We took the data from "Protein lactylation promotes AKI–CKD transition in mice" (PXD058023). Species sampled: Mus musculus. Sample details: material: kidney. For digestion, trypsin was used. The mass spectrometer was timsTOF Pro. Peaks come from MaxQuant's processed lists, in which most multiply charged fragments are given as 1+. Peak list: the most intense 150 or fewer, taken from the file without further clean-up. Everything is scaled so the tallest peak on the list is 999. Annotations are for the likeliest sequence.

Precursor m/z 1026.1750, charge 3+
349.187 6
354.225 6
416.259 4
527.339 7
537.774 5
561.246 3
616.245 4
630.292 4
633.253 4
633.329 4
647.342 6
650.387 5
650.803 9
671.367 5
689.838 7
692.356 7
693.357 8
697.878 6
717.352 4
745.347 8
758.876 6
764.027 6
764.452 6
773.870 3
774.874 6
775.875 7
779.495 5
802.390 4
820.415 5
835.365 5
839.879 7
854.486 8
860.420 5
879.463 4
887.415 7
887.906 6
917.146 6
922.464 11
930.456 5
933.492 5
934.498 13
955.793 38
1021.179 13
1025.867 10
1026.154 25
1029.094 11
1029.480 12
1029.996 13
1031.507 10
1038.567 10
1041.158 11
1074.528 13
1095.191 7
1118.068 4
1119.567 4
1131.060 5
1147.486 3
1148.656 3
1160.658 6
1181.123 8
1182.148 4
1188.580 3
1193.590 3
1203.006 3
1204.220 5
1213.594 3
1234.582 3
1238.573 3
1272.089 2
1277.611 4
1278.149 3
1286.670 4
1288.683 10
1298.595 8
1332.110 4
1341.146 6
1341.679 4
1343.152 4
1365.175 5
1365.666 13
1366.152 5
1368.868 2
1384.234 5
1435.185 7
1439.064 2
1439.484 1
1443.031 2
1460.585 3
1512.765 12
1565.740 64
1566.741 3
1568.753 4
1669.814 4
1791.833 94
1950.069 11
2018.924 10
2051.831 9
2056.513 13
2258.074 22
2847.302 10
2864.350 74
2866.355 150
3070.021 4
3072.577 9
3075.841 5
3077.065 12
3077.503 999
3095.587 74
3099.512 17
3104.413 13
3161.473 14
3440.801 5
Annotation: 349.187 y3, 692.356 y5, 820.415 y6, 933.492 y7, 1119.567 y9, 2864.350 y25, 1286.670 b12, 1512.765 b14, 922.464 b17^2+, 802.390 y6-H2O, 773.870 y13-H2O^2+, 887.415 y15-NH3^2+, 1332.110 y23-NH3^2+, 2847.302 y25-NH3
Match: VIPSQEHLDGPLPEPFSNGEIQK[hydroxyisobutyryl]ESSR (0.35); or none of these (0.65)
Measured neutral mass: 3075.503 Da